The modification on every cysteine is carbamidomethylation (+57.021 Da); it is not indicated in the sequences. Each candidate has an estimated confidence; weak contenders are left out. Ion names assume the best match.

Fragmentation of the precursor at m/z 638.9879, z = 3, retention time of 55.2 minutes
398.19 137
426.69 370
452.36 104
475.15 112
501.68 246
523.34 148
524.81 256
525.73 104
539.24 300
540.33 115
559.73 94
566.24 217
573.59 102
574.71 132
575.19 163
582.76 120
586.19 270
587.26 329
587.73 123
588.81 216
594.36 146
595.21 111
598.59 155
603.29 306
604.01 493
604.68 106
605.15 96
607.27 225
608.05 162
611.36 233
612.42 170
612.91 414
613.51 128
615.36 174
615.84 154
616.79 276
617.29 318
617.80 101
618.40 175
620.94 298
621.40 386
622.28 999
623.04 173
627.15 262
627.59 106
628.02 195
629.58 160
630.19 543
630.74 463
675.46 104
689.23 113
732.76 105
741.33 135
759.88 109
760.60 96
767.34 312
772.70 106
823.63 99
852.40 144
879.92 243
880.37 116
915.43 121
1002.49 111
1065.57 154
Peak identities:
| m/z | ion |
|---|---|
| 452.36 | y4+ |
| 539.24 | y5+ |
| 767.34 | y7+ |
| 823.63 | y15++ |
| 879.92 | y16++ |
| 587.26 | y16+++ |
| 574.71 | b11++ |
| 540.33 | y5+ M+1 |
Match: GVITKN(deam)GNDTFDISSFAK
Estimated probability: 50%
Competing matches: GVITKNGN(deam)DTFDISSFAK, 20%; something unlisted, 30%
The peaks do not settle the modification site.

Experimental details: Organism: Arabidopsis thaliana. The sample: strain: Col-0; material: seedlings; time: 12 days growth; extract: Strep-Tactin affinity purification of TST-AGO1 complexes. The sample was digested using trypsin. Instrument = Orbitrap Fusion; fragmentation = CID. MS2 resolution: low (0.5 m/z tolerance).